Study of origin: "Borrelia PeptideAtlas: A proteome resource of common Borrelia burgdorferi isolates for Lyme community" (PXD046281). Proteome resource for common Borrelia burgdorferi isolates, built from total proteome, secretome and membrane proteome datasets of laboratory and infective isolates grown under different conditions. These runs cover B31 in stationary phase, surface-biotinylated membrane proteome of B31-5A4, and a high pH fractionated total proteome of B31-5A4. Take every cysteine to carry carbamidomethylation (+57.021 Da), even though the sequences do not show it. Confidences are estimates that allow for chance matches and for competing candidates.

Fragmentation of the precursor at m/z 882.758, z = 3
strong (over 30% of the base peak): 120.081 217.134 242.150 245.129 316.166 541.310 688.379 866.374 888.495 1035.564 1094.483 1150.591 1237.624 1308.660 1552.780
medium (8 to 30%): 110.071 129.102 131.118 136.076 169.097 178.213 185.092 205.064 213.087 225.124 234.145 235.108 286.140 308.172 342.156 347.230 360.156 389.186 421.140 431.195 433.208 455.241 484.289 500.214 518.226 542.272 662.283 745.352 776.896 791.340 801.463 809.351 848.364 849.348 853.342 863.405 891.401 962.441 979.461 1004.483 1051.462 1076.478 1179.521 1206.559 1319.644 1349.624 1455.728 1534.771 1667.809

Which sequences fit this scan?
1. LQM[Oxidation]GTDFGIDPFASDFSIFGHISK 0.99

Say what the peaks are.
imm H = 110.071 | imm F = 120.081 | y1-H2O = 129.102 | internal-DP-CO = 185.092 | internal-M[Oxidation]G = 205.064 | internal-DP = 213.087 | internal-PF-CO = 217.134 | b2-NH3 = 225.124 | y2 = 234.145 | internal-FS = 235.108 | b2 = 242.150 | internal-PF = 245.129 | internal-GID = 286.140 | internal-GHI = 308.172 | internal-PFA = 316.166 | internal-FGH = 342.156 | y3 = 347.230 | internal-DPF = 360.156 | b3 = 389.186 | internal-M[Oxidation]GTD = 421.140 | internal-DPFA = 431.195 | internal-DFGI = 433.208 | internal-IFGH = 455.241 | y4 = 484.289 | internal-PFASD = 518.226 | y5 = 541.310 | b6 = 662.283 | y6 = 688.379 | b7-CH4SO = 745.352 | y14++ = 776.896 | b7-H2O = 791.340 | y7 = 801.463 | b7 = 809.351 | b8-H2O = 848.364 | b8-NH3 = 849.348 | b8 = 866.374 | y8 = 888.495 | b9 = 979.461 | y9 = 1035.564 | b10-H2O = 1076.478 | b10 = 1094.483 | y10 = 1150.591 | y11 = 1237.624 | y12 = 1308.660 | y13 = 1455.728 | y14-H2O = 1534.771 | y14 = 1552.780 | y15 = 1667.809

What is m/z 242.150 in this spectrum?
mz=242.150; ion=b2; description=the first 2 residues (LQ), charge 1+